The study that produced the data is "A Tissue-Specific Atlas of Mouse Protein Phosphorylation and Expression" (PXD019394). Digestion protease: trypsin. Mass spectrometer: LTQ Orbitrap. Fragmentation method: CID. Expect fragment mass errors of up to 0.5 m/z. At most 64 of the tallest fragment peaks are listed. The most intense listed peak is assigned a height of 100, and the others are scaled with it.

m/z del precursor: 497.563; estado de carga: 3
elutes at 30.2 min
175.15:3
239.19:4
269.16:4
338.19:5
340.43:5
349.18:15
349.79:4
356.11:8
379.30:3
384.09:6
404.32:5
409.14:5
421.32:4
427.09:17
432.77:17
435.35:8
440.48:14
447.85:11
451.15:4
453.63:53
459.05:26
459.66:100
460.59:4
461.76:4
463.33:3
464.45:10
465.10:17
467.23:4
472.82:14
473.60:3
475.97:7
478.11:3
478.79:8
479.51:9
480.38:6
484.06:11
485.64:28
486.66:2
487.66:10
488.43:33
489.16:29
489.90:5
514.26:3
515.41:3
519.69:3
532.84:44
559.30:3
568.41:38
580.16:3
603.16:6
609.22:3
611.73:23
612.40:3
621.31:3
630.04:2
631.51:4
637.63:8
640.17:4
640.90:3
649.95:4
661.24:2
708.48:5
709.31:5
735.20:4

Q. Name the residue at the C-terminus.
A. Residue: arginine (R).

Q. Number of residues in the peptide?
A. It has 15 residues.

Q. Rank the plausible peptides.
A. GGPGSASLS(ph)PPRGDR
Estimated confidence: confident

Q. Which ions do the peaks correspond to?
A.
m/z 459.66: y13^3
m/z 532.84: y9^2
m/z 568.41: y10^2
m/z 489.16: y8^2
m/z 611.73: y11^2
m/z 465.10: p-H3PO4^3
m/z 427.09: b6
m/z 432.77: y7^2
m/z 440.48: y8-H3PO4^2
m/z 484.06: y9-H3PO4^2
m/z 356.11: b5
m/z 478.79: y14^3
m/z 338.19: b5-H2O
m/z 269.16: b4
m/z 175.15: y1
m/z 514.26: b7

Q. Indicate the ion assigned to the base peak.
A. The ion at m/z 459.66 is y13^3, corresponding to the last 13 residues (PGSASLSPPRGDR), charge 3+.

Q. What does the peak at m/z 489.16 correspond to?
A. The ion at m/z 489.16 is y8^2, corresponding to the last 8 residues (LSPPRGDR), charge 2+.

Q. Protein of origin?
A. RNA-binding region-containing protein 3 (Rnpc3, Q3UZ01), residues 13 to 27.